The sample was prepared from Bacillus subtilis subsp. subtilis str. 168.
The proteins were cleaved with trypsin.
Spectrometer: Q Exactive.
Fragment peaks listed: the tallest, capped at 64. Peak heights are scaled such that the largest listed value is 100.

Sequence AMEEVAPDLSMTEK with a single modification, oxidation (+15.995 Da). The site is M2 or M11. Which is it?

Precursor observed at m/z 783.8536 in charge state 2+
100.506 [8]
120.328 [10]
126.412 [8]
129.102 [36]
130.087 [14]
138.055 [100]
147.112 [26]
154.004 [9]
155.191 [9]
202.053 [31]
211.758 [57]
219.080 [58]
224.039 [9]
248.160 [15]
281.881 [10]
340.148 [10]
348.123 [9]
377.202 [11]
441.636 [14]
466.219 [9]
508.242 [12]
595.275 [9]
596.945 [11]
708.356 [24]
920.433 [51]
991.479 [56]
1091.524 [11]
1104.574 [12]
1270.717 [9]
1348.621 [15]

Localized to M2: AM[+15.9949]EEVAPDLSMTEK. Checked against b2 at 219.080, y8 at 920.433 and y9 at 991.479: M2 fits, no fit for M11.

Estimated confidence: secure, 99%
Interpreted peaks: 147.11 [y1], 377.20 [y3], 508.24 [y4], 595.28 [y5], 708.36 [y6], 920.43 [y8], 991.48 [y9], 1348.62 [y12], 219.08 [b2], 348.12 [b3], 129.10 [y1-H2O], 130.09 [y1-NH3]